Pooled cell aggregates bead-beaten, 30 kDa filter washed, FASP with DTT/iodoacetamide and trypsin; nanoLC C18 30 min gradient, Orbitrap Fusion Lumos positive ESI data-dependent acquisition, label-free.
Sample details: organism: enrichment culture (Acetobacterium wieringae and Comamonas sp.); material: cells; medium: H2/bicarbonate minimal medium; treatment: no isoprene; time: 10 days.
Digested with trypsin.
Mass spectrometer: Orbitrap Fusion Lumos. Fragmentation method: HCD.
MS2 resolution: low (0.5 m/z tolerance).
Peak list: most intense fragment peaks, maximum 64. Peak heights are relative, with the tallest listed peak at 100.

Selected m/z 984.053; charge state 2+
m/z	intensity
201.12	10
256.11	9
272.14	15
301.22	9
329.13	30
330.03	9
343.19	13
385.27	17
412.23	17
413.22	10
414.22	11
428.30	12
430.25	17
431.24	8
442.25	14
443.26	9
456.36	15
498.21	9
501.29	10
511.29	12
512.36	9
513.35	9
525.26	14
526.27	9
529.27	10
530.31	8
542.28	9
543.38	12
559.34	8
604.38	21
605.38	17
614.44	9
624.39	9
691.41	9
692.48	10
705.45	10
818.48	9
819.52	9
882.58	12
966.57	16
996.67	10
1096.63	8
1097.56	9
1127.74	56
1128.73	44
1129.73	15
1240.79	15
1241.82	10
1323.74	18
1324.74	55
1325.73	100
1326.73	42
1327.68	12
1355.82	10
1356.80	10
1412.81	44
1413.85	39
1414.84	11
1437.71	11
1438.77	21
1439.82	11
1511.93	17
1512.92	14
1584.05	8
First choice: AIAEAVGDLPIVLYNVPGR
How sure: firm, 99%
PTMs: none
Residues the ladder does not order: A1-A3, P10-V12, P17-R19
Peak labels:
b3	256.11
y3	329.13
b4	385.27
y4	428.30
b5	456.36
y5-NH3	525.26
y5	542.28
y6	705.45
y7	818.48
y10	1127.74
y10+i	1128.73
y11	1240.79
y11+i	1241.82
y12	1355.82
y12+i	1356.80
y13	1412.81
y13+i	1413.85
y14	1511.93
y14+i	1512.92